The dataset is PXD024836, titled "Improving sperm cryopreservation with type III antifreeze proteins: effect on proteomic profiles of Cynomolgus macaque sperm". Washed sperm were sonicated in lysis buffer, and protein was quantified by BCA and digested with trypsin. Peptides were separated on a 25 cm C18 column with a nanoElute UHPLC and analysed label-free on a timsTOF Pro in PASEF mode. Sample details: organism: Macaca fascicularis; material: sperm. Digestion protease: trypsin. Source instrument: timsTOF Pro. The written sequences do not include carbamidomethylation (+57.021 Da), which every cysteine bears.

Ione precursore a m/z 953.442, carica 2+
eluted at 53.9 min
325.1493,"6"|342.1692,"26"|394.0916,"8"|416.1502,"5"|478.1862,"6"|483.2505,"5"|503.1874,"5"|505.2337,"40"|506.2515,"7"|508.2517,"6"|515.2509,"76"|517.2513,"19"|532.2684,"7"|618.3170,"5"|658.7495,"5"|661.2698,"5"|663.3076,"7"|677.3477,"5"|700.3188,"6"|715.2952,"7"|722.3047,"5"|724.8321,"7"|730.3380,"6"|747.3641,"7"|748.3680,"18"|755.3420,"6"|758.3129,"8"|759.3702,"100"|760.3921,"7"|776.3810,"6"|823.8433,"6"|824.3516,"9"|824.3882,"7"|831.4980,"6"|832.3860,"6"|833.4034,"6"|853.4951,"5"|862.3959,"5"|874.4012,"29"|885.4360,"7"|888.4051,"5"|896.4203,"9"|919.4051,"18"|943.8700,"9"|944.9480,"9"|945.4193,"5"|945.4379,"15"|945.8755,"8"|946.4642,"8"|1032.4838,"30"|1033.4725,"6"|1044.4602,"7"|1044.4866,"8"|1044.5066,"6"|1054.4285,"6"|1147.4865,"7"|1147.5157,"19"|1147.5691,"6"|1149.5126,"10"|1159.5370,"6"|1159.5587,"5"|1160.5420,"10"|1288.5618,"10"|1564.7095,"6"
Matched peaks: 515.2509 [y5], 759.3702 [y7 +PF], 874.4012 [y8 +D], 1044.5066 [y10 +GL], 1159.5370 [y11 +D], 1288.5618 [y12 +E], 1564.7095 [y14 +YL], 832.3860 [y15(2+) +V], 896.4203 [y16(2+) +Q], 342.1692 [b3 +NQV], 505.2337 [b4 +Y], 618.3170 [b5 +L], 747.3641 [b6 +E], 862.3959 [b7 +D], 919.4051 [b8 +G], 1032.4838 [b9 +L], 1147.5157 [b10 +D], 325.1493 [b3-NH3], 730.3380 [b6-NH3]
Proposed peptide: NQVYLEDGLDPFPGEGR - very high, 99%
PTMs: none
Matched intensity: 56%
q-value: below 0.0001